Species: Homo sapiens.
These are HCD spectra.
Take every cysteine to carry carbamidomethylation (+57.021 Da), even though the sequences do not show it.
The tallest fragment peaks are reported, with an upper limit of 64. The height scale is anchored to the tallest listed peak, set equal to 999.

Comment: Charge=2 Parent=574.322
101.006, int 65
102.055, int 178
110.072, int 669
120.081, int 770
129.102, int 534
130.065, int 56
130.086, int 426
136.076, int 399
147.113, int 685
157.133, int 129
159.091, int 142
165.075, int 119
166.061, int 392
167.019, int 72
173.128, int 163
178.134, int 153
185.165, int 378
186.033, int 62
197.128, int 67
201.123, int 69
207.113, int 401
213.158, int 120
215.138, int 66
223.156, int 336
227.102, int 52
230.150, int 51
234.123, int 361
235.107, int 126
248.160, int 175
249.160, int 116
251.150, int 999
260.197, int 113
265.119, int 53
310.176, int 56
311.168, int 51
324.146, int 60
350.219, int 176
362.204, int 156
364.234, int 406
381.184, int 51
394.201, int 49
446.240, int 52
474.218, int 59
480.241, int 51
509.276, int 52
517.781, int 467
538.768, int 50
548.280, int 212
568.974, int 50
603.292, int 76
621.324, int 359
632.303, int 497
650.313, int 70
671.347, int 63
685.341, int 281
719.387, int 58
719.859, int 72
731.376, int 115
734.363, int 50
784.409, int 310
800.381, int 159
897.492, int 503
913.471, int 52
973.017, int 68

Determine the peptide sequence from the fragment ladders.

A precursor at m/z 574.322 with charge 2+ means a neutral mass of 1146.629 Da.

y ladder from the C-terminus, baseline water + proton = 19.018:
y1 147.113: +128.095 = K
y2 248.160: +101.047 = T
y3 362.204: +114.044 = N
y4 548.280: +186.076 = W
y5 685.341: +137.061 = H
y6 784.409: +99.068 = V
y7 897.492: +113.083 = L/I
The gap from the last y ion to the whole peptide (MH+) is 250.14, which corresponds to a gap (could be H + L/I, in either order)

The b-ion series, read from the N-terminus, with a start of 1.007 (one proton):
b2 251.150: +250.143 = a gap (could be H + L/I, in either order)
b3 364.234: +113.084 = L/I

What the steps support is {250.143}LVHWNTK; they leave the rest open. Any L could be I.

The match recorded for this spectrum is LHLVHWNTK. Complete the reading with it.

250.143 Da is LH, whose residues add up to 250.143.
Its calculated mass is 1146.630 Da, and the precursor gives 1146.629.

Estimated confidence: 99%
Fragment assignments: {"147.113": "y1", "248.160": "y2", "362.204": "y3", "548.280": "y4", "685.341": "y5", "784.409": "y6", "897.492": "y7", "517.781": "y8++", "251.150": "b2", "364.234": "b3", "129.102": "y1-H2O", "130.086": "y1-NH3", "230.150": "y2-H2O", "223.156": "a2", "185.165": "internal LV-CO", "213.158": "internal LV", "324.146": "internal HW", "350.219": "internal HLV", "110.072": "imm H", "159.091": "imm W"}